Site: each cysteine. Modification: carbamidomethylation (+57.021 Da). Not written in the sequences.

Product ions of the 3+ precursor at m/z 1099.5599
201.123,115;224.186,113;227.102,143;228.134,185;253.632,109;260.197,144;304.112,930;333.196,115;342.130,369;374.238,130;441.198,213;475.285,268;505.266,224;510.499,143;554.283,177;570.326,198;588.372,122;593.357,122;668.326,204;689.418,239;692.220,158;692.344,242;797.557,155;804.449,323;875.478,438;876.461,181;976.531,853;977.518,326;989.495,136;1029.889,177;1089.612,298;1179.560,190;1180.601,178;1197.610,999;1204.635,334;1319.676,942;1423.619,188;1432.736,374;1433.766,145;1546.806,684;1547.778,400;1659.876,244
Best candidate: KKEPVGNDESIPEDVLNLDDLTADTLTNLK, confident, 99%
Elemental formula: C141H234N36O54
Source protein: Serine--tRNA ligase, cytoplasmic (SARS1, Q9GMB8)
Residues: 70-99
Peak assignments: 260.197 [y2 +LK] | 374.238 [y3 +N] | 475.285 [y4 +T] | 588.372 [y5 +L] | 689.418 [y6 +T] | 804.449 [y7 +D] | 875.478 [y8 +A] | 976.531 [y9 +T] | 1089.612 [y10 +L] | 1204.635 [y11 +D] | 1319.676 [y12 +D] | 1432.736 [y13 +L] | 1546.806 [y14 +N] | 1659.876 [y15 +L] | 1197.610 [b11] | 989.495 [b18++] | 1180.601 [b11-NH3] | 201.123 [internal SI] | 227.102 [internal EP] | 228.134 [internal LN] | 342.130 [internal PED] | 441.198 [internal PEDV] | 554.283 [internal PEDVL] | 668.326 [internal PEDVLN]

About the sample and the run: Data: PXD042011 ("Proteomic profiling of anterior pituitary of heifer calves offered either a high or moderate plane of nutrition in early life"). Derived from Bos taurus. Sample details: material: anterior pituitary; time: 21 weeks of age. The peptides come from proteins digested with trypsin. MS2 spectra: HCD, acquired on Q Exactive HF.